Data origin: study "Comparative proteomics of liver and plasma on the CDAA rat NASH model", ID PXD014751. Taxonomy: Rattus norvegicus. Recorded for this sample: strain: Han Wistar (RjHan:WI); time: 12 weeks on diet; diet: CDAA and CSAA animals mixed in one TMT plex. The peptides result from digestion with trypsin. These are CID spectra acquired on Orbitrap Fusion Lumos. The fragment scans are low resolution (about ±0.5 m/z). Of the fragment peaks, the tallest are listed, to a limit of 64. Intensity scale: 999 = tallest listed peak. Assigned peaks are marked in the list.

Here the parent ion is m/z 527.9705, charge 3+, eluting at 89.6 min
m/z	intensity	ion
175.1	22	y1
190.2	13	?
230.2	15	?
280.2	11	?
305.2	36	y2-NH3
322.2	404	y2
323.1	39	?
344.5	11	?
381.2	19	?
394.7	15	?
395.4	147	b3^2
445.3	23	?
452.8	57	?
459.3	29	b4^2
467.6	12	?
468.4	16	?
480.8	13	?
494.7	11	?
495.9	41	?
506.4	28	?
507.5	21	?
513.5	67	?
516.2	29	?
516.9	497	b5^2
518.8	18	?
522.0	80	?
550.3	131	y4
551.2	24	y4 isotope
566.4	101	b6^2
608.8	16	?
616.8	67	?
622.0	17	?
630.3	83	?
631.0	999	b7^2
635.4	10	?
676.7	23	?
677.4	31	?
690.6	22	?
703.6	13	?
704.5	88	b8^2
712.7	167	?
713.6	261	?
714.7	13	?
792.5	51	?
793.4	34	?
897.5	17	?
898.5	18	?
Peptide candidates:
#1 [TMT6plex]-K[TMT6plex]TTQDVEFR (99%)
Elemental formula: C64[13C]8H118N16[15N]2O21; Precursor mass error: -2.0 ppm; Bonds covered: 6 of 8; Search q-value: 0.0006